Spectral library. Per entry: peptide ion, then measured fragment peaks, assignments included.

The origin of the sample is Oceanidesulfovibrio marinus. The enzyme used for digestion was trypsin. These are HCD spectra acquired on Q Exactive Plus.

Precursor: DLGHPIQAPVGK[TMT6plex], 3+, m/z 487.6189
<peaks>
100.112, 61
101.071, 66 (immonium Q)
110.071, 131 (immonium H)
120.081, 38
136.076, 32
141.102, 30 (AP-CO internal)
158.092, 21
167.093, 31 (GH-CO internal)
169.097, 30 (AP internal)
169.133, 355 (PV-CO internal)
175.119, 48
182.081, 23
183.148, 44 (PI-CO internal)
187.071, 15
195.087, 27 (GH internal)
197.128, 145 (PV internal)
201.123, 188 (a2)
211.143, 15 (PI internal)
226.082, 16
226.118, 22
229.118, 68 (b2)
230.170, 171 (tag ion)
235.119, 17 (HP internal)
248.180, 49
254.149, 15 (PVG internal)
300.154, 17
301.160, 20
301.670, 19
315.212, 312 (y4^2)
325.685, 37
327.157, 20
332.150, 34
339.202, 67 (PIQ internal)
345.658, 18
349.668, 22
350.731, 20 (y5^2)
351.730, 113
358.181, 24
359.212, 22
365.238, 65
367.202, 20
372.687, 15 (b7-NH3^2)
373.188, 30
376.274, 161 (y1)
377.228, 25
381.200, 53 (b7^2)
389.224, 26
393.698, 52
394.205, 32
395.202, 79 (a4)
400.247, 14
402.217, 227
405.223, 22 (LGHP internal)
410.239, 29 (PIQA internal)
416.718, 29 (b8^2)
421.225, 25
422.250, 30
423.198, 194 (b4)
429.725, 20
432.293, 31
433.296, 1000 (y2)
447.312, 66
459.278, 20
459.313, 16
465.246, 17 (b9^2)
466.293, 81
473.255, 35
474.301, 17
490.281, 24
492.301, 17
520.251, 29 (b5)
525.265, 17
532.317, 15
532.364, 369 (y3)
533.281, 31
560.397, 26
574.306, 239
601.313, 73
604.320, 14
605.337, 31 (a6)
620.362, 18
629.418, 309 (y4)
633.333, 93 (b6)
639.345, 22
650.359, 38
673.375, 41
675.424, 34
695.418, 15
700.456, 34 (y5)
715.354, 66
733.395, 21 (a7)
761.392, 125 (b7)
786.392, 50
789.399, 56
804.436, 31 (a8)
815.407, 21 (b8-NH3)
832.431, 239 (b8)
846.563, 25
859.430, 15
860.436, 50
</peaks>
How sure: firm, 99%

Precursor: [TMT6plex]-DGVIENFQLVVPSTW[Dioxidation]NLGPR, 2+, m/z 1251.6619
<peaks>
107.967, 22
117.721, 33
117.727, 23
117.834, 14
139.070, 57
139.076, 42
139.125, 81
139.132, 47
139.181, 55
139.188, 35
160.419, 19
175.119, 30 (y1)
176.159, 17
230.170, 152 (tag ion)
231.097, 18
247.196, 18
248.180, 20
255.145, 22 (y2-NH3)
272.171, 39 (y2)
273.211, 37
301.672, 41
312.166, 43 (y3-NH3)
312.908, 20
312.925, 19
313.031, 23
313.053, 28
313.156, 19
313.174, 15
329.192, 110 (y3)
345.196, 329 (b1)
374.222, 14 (a2)
402.217, 125 (b2)
418.801, 14
442.276, 41 (y4)
473.292, 184 (a3)
473.326, 16
501.286, 453 (b3)
527.257, 35
556.321, 20 (y5)
573.228, 16
586.376, 48 (a4)
591.254, 50
614.370, 323 (b4)
703.341, 21
714.312, 15
715.417, 42 (a5)
731.335, 21 (PSTW[Dioxidation]NL internal)
743.413, 310 (b5)
757.362, 163 (y6-NH3)
760.433, 25
774.388, 25 (y6)
782.404, 43
812.434, 14
829.467, 18 (a6)
857.456, 243 (b6)
875.436, 35 (y7)
962.473, 24 (y8)
976.532, 55 (a7)
1004.526, 181 (b7)
1021.551, 21
1026.410, 34
1042.491, 66 (y9-NH3)
1059.521, 1000 (y9)
1060.652, 22
1104.585, 33 (a8)
1115.559, 24 (b8-NH3)
1132.585, 230 (b8)
1141.561, 29 (y10-NH3)
1158.591, 431 (y10)
1189.132, 34
1217.677, 28 (a9)
1220.630, 22
1229.643, 40
1230.632, 19
1234.642, 45
1242.663, 64 (p-H2O^2)
1243.152, 295 (p-NH3^2)
1245.667, 243 (b9)
1257.657, 194 (y11)
1316.750, 16
1327.715, 30 (b10-NH3)
1344.735, 387 (b10)
1370.745, 172 (y12)
1426.776, 31 (b11-NH3)
1443.599, 26
1443.802, 418 (b11)
1481.771, 19 (y13-NH3)
1482.788, 19
1498.802, 127 (y13)
1645.876, 68 (y14)
1647.861, 27
1759.913, 88 (y15)
1871.929, 22 (y16-NH3)
1888.953, 110 (y16)
2002.029, 49 (y17)
2158.126, 47 (y19)
2273.169, 15
2275.170, 19
2344.198, 28
2345.190, 51
</peaks>
How sure: good, 90%

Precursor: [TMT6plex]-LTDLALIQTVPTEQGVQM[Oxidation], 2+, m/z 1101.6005
<peaks>
100.598, 31
101.071, 62 (immonium Q)
107.733, 30
157.097, 54 (GV internal)
166.053, 131 (y1)
171.112, 36 (PT-CO internal)
181.097, 50 (PT-H2O internal)
195.076, 58
199.108, 79 (PT internal)
212.103, 174
213.087, 202
228.134, 97 (VQ internal)
230.113, 37 (y2-CH4SO)
230.170, 93 (tag ion)
240.098, 32 (EQ-H2O internal)
258.108, 38 (EQ internal)
259.074, 146
268.129, 36
276.101, 697 (y2-H2O)
277.085, 829 (y2-NH3)
284.124, 48
285.155, 239 (QGV internal)
294.111, 906 (y2)
297.120, 33
310.139, 135 (PTE-H2O internal)
325.187, 55
328.150, 181 (PTE internal)
331.217, 52
343.254, 87 (b1)
345.176, 62
349.150, 37
368.192, 78
376.275, 49
393.179, 97 (y3)
395.204, 31
396.187, 123
413.213, 69 (QGVQ internal)
414.194, 36
428.770, 51
430.286, 111
432.191, 37 (y4-H2O)
433.173, 46 (y4-NH3)
438.198, 36
444.301, 50 (b2)
450.201, 187 (y4)
456.208, 343 (PTEQ internal)
478.194, 32
485.312, 65
495.219, 66
513.229, 224 (PTEQG internal)
524.247, 29
559.328, 361 (b3)
560.250, 79
561.232, 44 (y5-NH3)
567.234, 37
567.281, 29
578.259, 201 (y5)
584.304, 213
590.861, 121
594.287, 95
595.272, 34
599.866, 29
600.365, 32
612.298, 487 (PTEQGV internal)
629.325, 58
640.394, 49
672.412, 258 (b4)
707.301, 59 (y6)
715.455, 31 (a5)
722.346, 79
723.335, 41
740.357, 261
743.450, 616 (b5)
823.395, 43
824.377, 47
828.538, 60 (a6)
841.404, 219 (y8-CH4SO)
856.534, 1000 (b6)
887.393, 113 (y8-H2O)
888.380, 116 (y8-NH3)
905.403, 960 (y8)
905.501, 37
941.627, 44 (a7)
946.998, 34
969.618, 952 (b7)
986.646, 43
996.521, 37
997.519, 47
1004.470, 56 (y9)
1066.531, 32
1066.867, 32
1097.677, 495 (b8)
1154.708, 87
1180.714, 447 (b9-H2O)
1198.724, 337 (b9)
1253.769, 84
1269.798, 43 (a10)
1276.586, 37
1279.782, 715 (b10-H2O)
1297.792, 201 (b10)
</peaks>
How sure: firm, 99%

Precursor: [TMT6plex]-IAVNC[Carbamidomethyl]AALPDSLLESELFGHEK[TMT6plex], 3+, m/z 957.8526
<peaks>
106.446, 31
106.494, 178
106.498, 106
106.502, 33
110.071, 732 (immonium H)
120.081, 68 (immonium F)
156.076, 43
159.091, 297
179.093, 39
197.103, 67
207.087, 30
220.777, 34
220.791, 43
223.155, 39
225.098, 213
230.170, 257 (tag ion)
239.609, 53
239.625, 44
243.108, 31
251.150, 125
259.092, 104
269.160, 1000
282.107, 40 (PDS-H2O internal)
300.118, 42 (PDS internal)
315.259, 159 (a1)
321.691, 40 (y3^2)
338.181, 71
342.251, 29
343.254, 472 (b1)
356.192, 518
376.275, 143 (y1)
384.234, 46
390.200, 53 (ELF internal)
395.192, 27
411.177, 29
414.327, 27
420.736, 34
441.319, 31
442.322, 350
465.257, 38
475.344, 35
480.277, 33 (y6^2)
494.271, 54
499.344, 147
503.284, 39
505.318, 53 (y2)
542.272, 227
558.792, 98
623.313, 64
631.343, 32
642.376, 31 (y3)
653.303, 31
671.311, 110
687.834, 30
699.398, 82 (y4)
725.440, 78
732.392, 28
780.874, 42
800.357, 74
824.389, 56
840.466, 347 (b6-H2O)
842.499, 106
845.473, 38
846.469, 73 (y5)
858.469, 32 (b6)
869.923, 46
875.927, 40
878.922, 185
883.914, 399
892.920, 332
901.925, 282
915.476, 36 (y14^2)
925.518, 75
929.507, 95 (b7)
935.466, 42
940.457, 29
949.460, 400
959.553, 31 (y6)
987.534, 123
1042.590, 146 (b8)
1073.583, 57
1076.469, 122
1088.583, 28 (y7)
1116.578, 191
1175.623, 32 (y8)
1191.494, 29
1245.620, 173
1346.664, 31
1374.661, 467
1417.587, 49
1474.612, 140
1500.705, 40
1532.747, 75
1560.742, 277
1573.679, 164
1619.773, 37
1629.763, 217
1647.773, 405
1758.768, 42
1829.944, 34 (y14)
</peaks>
How sure: good, 95%

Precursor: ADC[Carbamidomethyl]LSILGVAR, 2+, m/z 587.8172
<peaks>
102.056, 29
110.072, 65
112.088, 20 (immonium R-NH3)
115.087, 24
120.081, 75
133.038, 23
133.043, 509 (immonium C(cam))
133.061, 39
136.076, 65
141.066, 85
147.098, 43
155.118, 40
158.092, 42 (y1-NH3)
159.076, 126 (a2)
159.092, 43
173.128, 110 (LS-CO internal)
175.119, 254 (y1)
183.113, 44 (LS-H2O internal)
186.087, 33
187.071, 149 (b2)
201.123, 63 (LS internal)
204.098, 105
213.087, 38
220.321, 32
229.101, 23
229.129, 74 (y2-NH3)
230.170, 239
238.082, 24
242.077, 29
246.127, 263 (C[Carbamidomethyl]L-CO internal)
246.156, 142 (y2)
248.181, 66
254.150, 24
256.092, 293
274.121, 110 (C[Carbamidomethyl]L internal)
276.065, 125 (DC[Carbamidomethyl] internal)
296.197, 26
298.139, 34
301.097, 26
305.184, 21
314.134, 86
315.259, 20
319.107, 82 (a3)
322.140, 20
323.171, 57
329.090, 24 (b3-H2O)
333.178, 47
341.182, 62
342.129, 111
343.146, 60 (C[Carbamidomethyl]LS-H2O internal)
343.254, 34
345.198, 33
345.225, 45 (y3)
347.101, 487 (b3)
351.165, 21
361.154, 60 (C[Carbamidomethyl]LS internal)
369.177, 96
371.229, 20 (SILG internal)
376.275, 239
385.219, 33 (y4-NH3)
389.147, 20 (DC[Carbamidomethyl]L internal)
402.245, 481 (y4)
414.180, 21
438.197, 59
445.767, 29
447.312, 143
456.230, 20
456.338, 23
458.170, 29
458.281, 28
473.328, 57
474.241, 24 (C[Carbamidomethyl]LSI internal)
485.778, 22 (y9-H2O^2)
489.360, 25
498.302, 30 (y5-NH3)
515.330, 488 (y5)
529.207, 35 (b5-H2O)
531.297, 58
546.382, 41
547.216, 24 (b5)
559.330, 29
565.974, 27
566.310, 22
566.644, 26
570.306, 22
602.872, 22
618.423, 21
628.413, 279 (y6)
696.876, 30
697.374, 38
697.436, 26 (y7-H2O)
715.445, 1000 (y7)
733.449, 35
781.444, 30
802.951, 23
828.530, 302 (y8)
841.570, 40
866.473, 22
988.560, 73 (y9)
1016.627, 20
</peaks>
How sure: firm, 99%